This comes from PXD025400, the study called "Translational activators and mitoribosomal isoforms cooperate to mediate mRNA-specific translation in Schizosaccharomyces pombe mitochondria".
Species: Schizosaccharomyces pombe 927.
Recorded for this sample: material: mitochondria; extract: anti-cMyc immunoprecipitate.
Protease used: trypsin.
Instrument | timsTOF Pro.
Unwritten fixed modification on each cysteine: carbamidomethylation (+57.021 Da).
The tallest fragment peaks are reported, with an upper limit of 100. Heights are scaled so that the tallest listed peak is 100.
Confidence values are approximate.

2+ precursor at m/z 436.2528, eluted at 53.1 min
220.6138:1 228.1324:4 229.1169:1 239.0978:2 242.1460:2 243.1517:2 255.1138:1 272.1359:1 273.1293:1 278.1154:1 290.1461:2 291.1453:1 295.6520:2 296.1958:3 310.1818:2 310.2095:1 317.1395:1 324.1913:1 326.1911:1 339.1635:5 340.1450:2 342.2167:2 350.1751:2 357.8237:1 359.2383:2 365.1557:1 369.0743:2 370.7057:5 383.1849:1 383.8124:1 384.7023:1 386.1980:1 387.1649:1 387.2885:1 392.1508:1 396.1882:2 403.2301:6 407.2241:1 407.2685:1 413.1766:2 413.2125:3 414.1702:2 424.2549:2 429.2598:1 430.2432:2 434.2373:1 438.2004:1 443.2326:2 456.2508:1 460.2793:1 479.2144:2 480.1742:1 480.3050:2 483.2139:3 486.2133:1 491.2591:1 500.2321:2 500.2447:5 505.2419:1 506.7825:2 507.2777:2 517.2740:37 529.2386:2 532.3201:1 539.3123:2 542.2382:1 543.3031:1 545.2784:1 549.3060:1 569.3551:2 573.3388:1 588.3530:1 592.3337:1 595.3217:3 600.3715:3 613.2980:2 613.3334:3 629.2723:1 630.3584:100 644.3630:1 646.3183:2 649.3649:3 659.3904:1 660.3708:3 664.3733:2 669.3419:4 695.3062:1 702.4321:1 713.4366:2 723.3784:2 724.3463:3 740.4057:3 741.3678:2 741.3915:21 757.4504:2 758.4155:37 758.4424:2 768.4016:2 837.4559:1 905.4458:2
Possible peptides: {"LQLNIDR": 0.99}
Modified residues: none; Theoretical neutral mass: 870.4923 Da; Share of listed intensity explained: 60%; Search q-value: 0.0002; Source protein: Protein fmp32, mitochondrial (fmp32, O14042); Taxon: Schizosaccharomyces pombe; Observed mass: 870.491 Da; Order taken from the database: D6-R7
Fragment annotation:
| m/z | ion |
|---|---|
| 630.36 | y5 |
| 517.27 | y4 |
| 758.42 | y6 |
| 741.39 | y6-NH3 |
| 403.23 | y3 |
| 370.71 | y6-H2O++ |
| 500.24 | y4-NH3 |
| 228.13 | internal LN |
| 740.41 | y6-H2O |
| 613.33 | y5-NH3 |
| 290.15 | y2 |
| 272.14 | y2-H2O |
| 229.12 | internal ID |